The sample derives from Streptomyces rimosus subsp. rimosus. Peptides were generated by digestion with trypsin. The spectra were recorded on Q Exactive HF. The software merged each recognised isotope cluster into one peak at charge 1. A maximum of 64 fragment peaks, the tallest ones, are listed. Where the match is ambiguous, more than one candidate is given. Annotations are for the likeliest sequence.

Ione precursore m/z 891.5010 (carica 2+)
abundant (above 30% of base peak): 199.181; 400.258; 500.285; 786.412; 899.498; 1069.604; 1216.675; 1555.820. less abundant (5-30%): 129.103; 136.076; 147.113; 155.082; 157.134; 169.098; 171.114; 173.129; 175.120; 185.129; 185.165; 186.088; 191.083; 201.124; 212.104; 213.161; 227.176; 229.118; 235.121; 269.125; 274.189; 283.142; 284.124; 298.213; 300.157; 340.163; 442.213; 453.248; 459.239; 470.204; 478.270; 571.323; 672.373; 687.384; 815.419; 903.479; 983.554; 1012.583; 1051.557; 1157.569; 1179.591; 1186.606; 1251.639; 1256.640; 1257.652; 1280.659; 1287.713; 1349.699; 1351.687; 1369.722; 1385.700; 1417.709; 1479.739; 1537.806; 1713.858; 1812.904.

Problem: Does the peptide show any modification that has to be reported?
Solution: The answer is no.

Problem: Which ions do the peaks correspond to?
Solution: 175.120 -> y1+ +R | 274.189 -> y2+ +V | 500.285 -> y4+ +PE | 571.323 -> y5+ +A | 672.373 -> y6+ +T | 786.412 -> y7+ +N | 899.498 -> y8+ +I | 1012.583 -> y9+ +L | 1069.604 -> y10+ +G | 1216.675 -> y11+ +F | 1287.713 -> y12+ +A | 1555.820 -> y15+ +GPN | 227.176 -> b2+ +LI | 1537.806 -> y15-H2O+ | 478.270 -> b5-NH3+ | 199.181 -> a2+ | 155.082 -> internal GP | 169.098 -> internal AP | 171.114 -> internal IG | 186.088 -> internal NA | 201.124 -> internal EV-CO | 212.104 -> internal PN | 229.118 -> internal EV | 269.125 -> internal GPN | 283.142 -> internal PNA | 340.163 -> internal GPNA

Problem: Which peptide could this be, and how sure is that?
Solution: LIGPNAFGLINTAPEVR
Estimated probability: 99%

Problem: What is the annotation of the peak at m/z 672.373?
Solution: That's y6+ at m/z 672.373, in other words the last 6 residues (TAPEVR), charge 1+.

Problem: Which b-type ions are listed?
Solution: b2.

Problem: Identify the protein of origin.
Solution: Acetyltransferase Pat (SRIMR7_09985, A0ABY3YWX5), residues 337 to 353.

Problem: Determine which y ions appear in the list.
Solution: y1, y2, y4, y5, y6, y7, y8, y9, y10, y11, y12 and y15.